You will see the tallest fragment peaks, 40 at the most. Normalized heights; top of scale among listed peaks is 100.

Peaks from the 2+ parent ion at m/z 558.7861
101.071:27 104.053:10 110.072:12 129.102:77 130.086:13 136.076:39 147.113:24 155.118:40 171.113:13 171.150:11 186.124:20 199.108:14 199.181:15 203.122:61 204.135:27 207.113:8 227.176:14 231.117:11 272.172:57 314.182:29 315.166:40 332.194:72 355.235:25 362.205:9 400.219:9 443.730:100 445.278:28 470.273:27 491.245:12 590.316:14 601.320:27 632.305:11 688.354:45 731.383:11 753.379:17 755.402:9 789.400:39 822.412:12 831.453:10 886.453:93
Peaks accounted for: {"147.113": "y1+", "601.320": "y5+", "688.354": "y6+", "789.400": "y7+", "886.453": "y8+", "443.730": "y8++", "231.117": "b2+", "129.102": "y1-H2O+", "130.086": "y1-NH3+", "203.122": "a2+", "104.053": "Imm-M"}
ID: VMPTSPEVEK
Estimated probability: 99%
Alternative assignments: none close
Elemental formula: C48H81N11O17S
Error: +3.9 ppm
Matched intensity: 44%
Taxon: Methanococcus maripaludis
Precursor neutral mass: 1115.558 Da
Further peaks fit a co-eluting peptide: KADHAIGEVYVETNK, 3+, precursor 558.62. Ions: b3+ 315.166, y3+ 362.205, y4+ 491.245, y5+ 590.316, y6+ 753.379, b8+ 822.412

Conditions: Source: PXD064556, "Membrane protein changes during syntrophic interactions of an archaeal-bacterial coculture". The study covers Nitratidesulfovibrio vulgaris str. Hildenborough and Methanococcus maripaludis S2. The sample: treatment: monoculture; material: whole cells; medium: CCMA medium, anaerobic, 37 °C; time: stationary phase. For digestion, trypsin was used. Acquired on Orbitrap Exploris 480 with HCD.